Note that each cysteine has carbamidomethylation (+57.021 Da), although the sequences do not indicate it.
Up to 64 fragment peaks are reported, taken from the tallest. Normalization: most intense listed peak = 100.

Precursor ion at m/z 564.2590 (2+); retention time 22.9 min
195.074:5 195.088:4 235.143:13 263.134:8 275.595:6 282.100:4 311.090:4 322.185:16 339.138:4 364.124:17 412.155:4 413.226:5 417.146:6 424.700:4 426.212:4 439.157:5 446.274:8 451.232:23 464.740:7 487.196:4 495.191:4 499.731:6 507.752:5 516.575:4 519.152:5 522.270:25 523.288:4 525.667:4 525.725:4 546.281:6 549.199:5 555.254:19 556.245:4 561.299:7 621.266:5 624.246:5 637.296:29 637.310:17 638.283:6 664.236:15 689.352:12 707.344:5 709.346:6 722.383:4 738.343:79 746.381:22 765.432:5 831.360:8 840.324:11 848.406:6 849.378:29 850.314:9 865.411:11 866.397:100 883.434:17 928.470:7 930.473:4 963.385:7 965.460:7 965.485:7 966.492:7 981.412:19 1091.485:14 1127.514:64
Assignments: y7-NH3 866.397; y6 746.381; parent-H2O²⁺ 555.254; b8 981.412; b3-H2O 364.124; y7 883.434; b6-H2O 664.236; y5 689.352; y7-H2O 865.411; b7-H2O 850.314; y3 446.274; y4 561.299; b8-H2O 963.385; y8²⁺ 499.731; b5-NH3²⁺ 275.595; b5-H2O 549.199; b4 439.157
ID: EDHGQDWLK
Estimated confidence: 0.99
PTMs: none
Chemical formula: C49H70N14O17
Precursor mass error: -0.8 ppm
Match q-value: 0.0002
Protein: Error-prone DNA polymerase (dnaE2, B8H427)
Observed mass: 1126.503 Da
Stretches of unproven order: W7-L8

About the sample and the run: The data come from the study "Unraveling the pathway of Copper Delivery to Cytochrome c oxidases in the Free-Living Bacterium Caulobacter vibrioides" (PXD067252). Sample organism: Caulobacter vibrioides NA1000. Conditions of this sample: strain: NA1000; material: whole cells. Protein digestion was performed with trypsin. Mass spectrometer used: timsTOF Pro.